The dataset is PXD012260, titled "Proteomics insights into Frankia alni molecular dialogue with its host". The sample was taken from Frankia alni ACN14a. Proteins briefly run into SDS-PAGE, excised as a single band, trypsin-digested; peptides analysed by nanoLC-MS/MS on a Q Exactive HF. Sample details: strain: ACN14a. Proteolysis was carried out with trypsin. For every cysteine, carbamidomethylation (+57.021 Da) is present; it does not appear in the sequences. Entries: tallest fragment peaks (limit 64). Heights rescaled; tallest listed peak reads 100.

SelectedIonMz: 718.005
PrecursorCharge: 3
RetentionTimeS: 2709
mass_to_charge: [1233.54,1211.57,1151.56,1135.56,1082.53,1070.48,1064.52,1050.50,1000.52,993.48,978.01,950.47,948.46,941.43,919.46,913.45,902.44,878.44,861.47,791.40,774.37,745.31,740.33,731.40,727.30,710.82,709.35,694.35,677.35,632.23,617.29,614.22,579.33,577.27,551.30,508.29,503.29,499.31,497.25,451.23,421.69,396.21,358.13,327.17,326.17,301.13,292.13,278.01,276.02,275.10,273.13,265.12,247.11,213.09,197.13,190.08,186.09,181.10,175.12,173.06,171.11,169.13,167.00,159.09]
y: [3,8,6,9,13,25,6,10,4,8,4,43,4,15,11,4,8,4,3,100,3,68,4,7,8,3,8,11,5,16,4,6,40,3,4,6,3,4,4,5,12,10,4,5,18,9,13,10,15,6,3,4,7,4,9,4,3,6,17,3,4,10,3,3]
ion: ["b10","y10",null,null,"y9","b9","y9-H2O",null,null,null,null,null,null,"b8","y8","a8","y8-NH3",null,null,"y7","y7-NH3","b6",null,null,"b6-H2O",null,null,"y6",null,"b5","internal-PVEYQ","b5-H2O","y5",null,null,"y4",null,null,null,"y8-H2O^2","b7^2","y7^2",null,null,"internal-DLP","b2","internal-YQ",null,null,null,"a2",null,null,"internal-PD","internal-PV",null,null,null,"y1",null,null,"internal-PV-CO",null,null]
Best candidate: HYSEDLPVEYQPDAGYLR
Match confidence: confident
Theoretical neutral mass: 2150.9909 Da
Intensity explained: 68%
Bonds covered: 12 of 17
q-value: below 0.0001
Protein match: Uncharacterized protein (FRAAL5888, Q0RDF6)
Precursor neutral mass: 2150.993 Da
Residues the ladder does not order: H1-Y2, S3-D5, G15-L17